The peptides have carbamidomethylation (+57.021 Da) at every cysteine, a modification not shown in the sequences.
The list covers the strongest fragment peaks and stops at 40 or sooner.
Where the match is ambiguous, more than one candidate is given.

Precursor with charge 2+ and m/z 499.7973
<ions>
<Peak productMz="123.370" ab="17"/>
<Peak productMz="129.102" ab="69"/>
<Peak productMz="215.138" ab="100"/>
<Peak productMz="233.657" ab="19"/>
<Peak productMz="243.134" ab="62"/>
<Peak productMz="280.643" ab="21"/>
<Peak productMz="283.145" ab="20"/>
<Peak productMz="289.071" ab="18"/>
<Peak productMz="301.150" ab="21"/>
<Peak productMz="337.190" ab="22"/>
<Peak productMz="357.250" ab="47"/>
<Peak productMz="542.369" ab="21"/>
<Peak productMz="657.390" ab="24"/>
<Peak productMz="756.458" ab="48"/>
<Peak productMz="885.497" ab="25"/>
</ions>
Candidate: IEVDGKPIK [99%]
Elemental formula: C45H79N11O14; Calculated monoisotopic mass: 997.5808 Da; Intensity explained: 78%; Measured neutral mass: 997.580 Da; Order taken from the database: G5-K6, P7-K9
Annotated peaks: 215.138 [a2] | 129.102 [y1-H2O] | 243.134 [b2] | 756.458 [y7] | 357.250 [y3] | 885.497 [y8] | 657.390 [y6] | 542.369 [y5] | 301.150 [DGK internal]

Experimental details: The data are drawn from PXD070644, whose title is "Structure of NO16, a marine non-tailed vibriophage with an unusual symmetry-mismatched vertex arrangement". Organisms in this study: Vibrio anguillarum and Elsinorevirus NO16. Experimental condition: strain: NO16; material: purified virions; extract: S-Trap trypsin digestion; genome: MH730557. Proteins were digested with trypsin. The fragmentation method was HCD, and the measurements were made on Orbitrap Exploris 240.